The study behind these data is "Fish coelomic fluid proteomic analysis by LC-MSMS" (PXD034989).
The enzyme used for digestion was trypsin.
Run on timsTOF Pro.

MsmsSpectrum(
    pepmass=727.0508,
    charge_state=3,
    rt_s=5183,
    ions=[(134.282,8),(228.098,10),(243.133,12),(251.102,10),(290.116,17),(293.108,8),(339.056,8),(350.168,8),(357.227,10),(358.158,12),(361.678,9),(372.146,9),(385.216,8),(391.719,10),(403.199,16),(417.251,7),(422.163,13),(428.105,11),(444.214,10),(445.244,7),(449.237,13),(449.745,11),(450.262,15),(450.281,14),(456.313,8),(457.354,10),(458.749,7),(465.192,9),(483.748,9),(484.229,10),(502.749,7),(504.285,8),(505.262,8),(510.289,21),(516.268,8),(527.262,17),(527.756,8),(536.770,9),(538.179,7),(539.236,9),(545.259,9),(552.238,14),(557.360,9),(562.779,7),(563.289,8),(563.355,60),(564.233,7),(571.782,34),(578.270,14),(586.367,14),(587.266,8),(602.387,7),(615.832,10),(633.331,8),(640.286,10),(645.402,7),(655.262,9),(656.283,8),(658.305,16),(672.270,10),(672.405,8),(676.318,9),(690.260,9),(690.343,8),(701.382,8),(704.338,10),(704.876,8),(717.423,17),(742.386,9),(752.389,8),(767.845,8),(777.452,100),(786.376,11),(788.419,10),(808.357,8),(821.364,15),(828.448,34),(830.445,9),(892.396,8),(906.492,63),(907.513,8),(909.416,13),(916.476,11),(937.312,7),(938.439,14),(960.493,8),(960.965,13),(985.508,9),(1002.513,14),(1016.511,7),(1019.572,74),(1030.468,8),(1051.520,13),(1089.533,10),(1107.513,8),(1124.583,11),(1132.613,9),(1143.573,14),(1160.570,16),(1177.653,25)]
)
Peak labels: 450.26 [y4], 563.36 [y5], 777.45 [y7], 906.49 [y8], 1019.57 [y9], 510.29 [y9^2+], 1177.65 [y11], 456.31 [b4], 828.45 [b7], 1002.51 [b9], 1089.53 [b10], 1160.57 [b11], 645.40 [y6-NH3], 445.24 [y8-NH3^2+], 960.49 [y18-H2O^2+], 960.97 [y18-NH3^2+], 449.24 [b8-H2O^2+], 536.77 [b10-NH3^2+], 1143.57 [b11-NH3], 571.78 [b11-H2O^2+], 243.13 [int(IE)], 358.16 [int(IED)], 417.25 [int(VLGF)]
Possible identities:
  KITIEDQSSSAIEDVLGFVK: probable
Mods: none
Formula: C96H159N23O34
Monoisotopic mass: 2178.1420 Da
Explained intensity: 43%
Bond coverage: 9 of 19
Protein match: Complement component C8 alpha chain (c8a, A0A6P6JSY5)